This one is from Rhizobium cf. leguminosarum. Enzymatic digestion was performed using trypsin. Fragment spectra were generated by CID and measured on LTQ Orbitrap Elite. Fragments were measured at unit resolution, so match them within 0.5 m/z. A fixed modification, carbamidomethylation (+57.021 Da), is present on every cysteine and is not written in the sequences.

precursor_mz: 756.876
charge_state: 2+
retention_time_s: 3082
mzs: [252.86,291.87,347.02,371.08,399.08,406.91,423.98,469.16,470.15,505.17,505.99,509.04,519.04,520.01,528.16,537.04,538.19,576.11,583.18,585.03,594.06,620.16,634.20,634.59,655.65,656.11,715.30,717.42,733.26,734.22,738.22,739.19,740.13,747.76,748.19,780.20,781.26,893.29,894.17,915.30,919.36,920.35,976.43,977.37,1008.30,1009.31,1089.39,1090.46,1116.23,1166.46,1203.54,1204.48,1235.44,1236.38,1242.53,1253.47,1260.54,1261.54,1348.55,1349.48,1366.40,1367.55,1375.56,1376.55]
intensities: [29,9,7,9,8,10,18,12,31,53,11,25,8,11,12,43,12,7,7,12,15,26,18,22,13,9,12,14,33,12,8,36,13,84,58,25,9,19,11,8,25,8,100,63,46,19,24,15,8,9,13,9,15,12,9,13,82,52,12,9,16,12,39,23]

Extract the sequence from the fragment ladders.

The neutral mass calculated from the precursor m/z 756.876 and charge 2+ is 1511.737 Da.

From the C-terminus, the y series, with water plus one proton (19.018) as its origin:
y? 347.02: +328.00 = an unassigned stretch
y? 505.17: +158.15 = possibly A + S, or G + T (order not shown)
y? 620.16: +114.99 = D
y? 733.26: +113.10 = L/I
y? 919.36: +186.10 = W
y? 976.43: +57.07 = G
y? 1089.39: +112.96 = L/I
y? 1203.54: +114.15 = N
y? 1260.54: +57.00 = G
y? 1375.56: +115.02 = D
What remains between the final y ion and the whole peptide (MH+)? 137.18 = H

b series, read from the N-terminus, starting from a proton (1.007):
b2 252.86: +251.85 = possibly D + H (order not shown)
b4 423.98: +171.12 = possibly G + N (order not shown)
b5 537.04: +113.06 = L/I
b6 594.06: +57.02 = G
b7 780.20: +186.14 = W
b8 893.29: +113.09 = L/I
b9 1008.30: +115.01 = D
b11 1166.46: +158.16 = possibly A + S, or G + T (order not shown)
b12 1253.47: +87.01 = S
b13 1366.40: +112.93 = L/I
The gap from the last b ion to the whole peptide (MH+, less water) is 128.33, which corresponds to K/Q

What the steps support is HDGNLGWLD<158.16>SL(K/Q); they leave the rest open. Each L may be isoleucine.

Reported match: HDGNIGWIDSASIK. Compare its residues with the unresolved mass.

Gap 158.16 -> SA (158.069)
Whole peptide: calculated 1511.737 Da, measured 1511.737.

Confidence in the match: near certain, 99%
Assigned peaks: {"y3": 347.02, "y5": 505.17, "y6": 620.16, "y7": 733.26, "y8": 919.36, "y9": 976.43, "y10": 1089.39, "y11": 1203.54, "y12": 1260.54, "y13": 1375.56, "b2": 252.86, "b4": 423.98, "b5": 537.04, "b6": 594.06, "b7": 780.20, "b8": 893.29, "b9": 1008.30, "b11": 1166.46, "b12": 1253.47, "b13": 1366.40, "y7-H2O": 715.30, "y12-H2O": 1242.53, "b4-NH3": 406.91, "b5-H2O": 519.04, "b5-NH3": 520.01, "b6-H2O": 576.11, "b12-H2O": 1235.44, "b13-H2O": 1348.55, "a5": 509.04, "parent-H2O++": 747.76, "y5 iso1": 505.99, "b5 iso1": 538.19, "y7 iso1": 734.22, "b7 iso1": 781.26, "b8 iso1": 894.17, "y8 iso1": 920.35, "y9 iso1": 977.37, "b9 iso1": 1009.31, "y10 iso1": 1090.46, "y11 iso1": 1204.48, "y12 iso1": 1261.54, "b13 iso1": 1367.55, "y13 iso1": 1376.55}